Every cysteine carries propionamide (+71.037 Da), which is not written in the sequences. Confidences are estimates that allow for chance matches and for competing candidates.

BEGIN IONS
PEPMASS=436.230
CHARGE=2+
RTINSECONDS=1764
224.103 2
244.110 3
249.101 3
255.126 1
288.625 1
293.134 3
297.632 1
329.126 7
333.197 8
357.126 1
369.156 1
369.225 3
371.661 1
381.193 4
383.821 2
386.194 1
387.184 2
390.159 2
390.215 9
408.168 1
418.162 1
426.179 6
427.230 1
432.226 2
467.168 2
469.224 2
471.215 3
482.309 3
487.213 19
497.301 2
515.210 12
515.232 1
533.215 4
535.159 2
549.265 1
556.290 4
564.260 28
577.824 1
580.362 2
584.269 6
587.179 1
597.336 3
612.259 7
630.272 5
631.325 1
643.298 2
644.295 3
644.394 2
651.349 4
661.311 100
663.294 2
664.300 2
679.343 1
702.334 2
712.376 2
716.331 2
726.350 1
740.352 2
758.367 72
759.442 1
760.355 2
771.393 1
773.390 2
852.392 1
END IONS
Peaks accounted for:
| m/z | ion |
|---|---|
| 333.197 | y2 |
| 390.215 | y3 |
| 564.260 | y4 |
| 661.311 | y5 |
| 758.367 | y6 |
| 644.295 | y5-NH3 |
| 427.230 | prec-H2O²⁺ |
| 244.110 | internal GW |
| 329.126 | internal PCG |
| 426.179 | internal PPCG |
| 515.210 | internal PCGW |
| 612.259 | internal PPCGW |
What it could be: {"IPPCGWK": "very high"}
PTMs: only the fixed ones
Chemical formula: C41H62N10O9S
Theoretical neutral mass: 870.4422 Da
Bonds covered: 5 of 6
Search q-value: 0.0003
Protein: Ubiquitin carboxyl-terminal hydrolase 5 (USP5, P45974)
Protein positions: 192-198
Taxon: Homo sapiens
Observed mass: 870.445 Da

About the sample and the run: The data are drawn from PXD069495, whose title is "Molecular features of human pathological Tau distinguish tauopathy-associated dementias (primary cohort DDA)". The sample was prepared from Homo sapiens. Conditions of this sample: material: cerebral cortex; clinical group: chronic traumatic encephalopathy; extract: sarkosyl-insoluble fraction. The sample was digested using trypsin. Spectra from timsTOF Pro.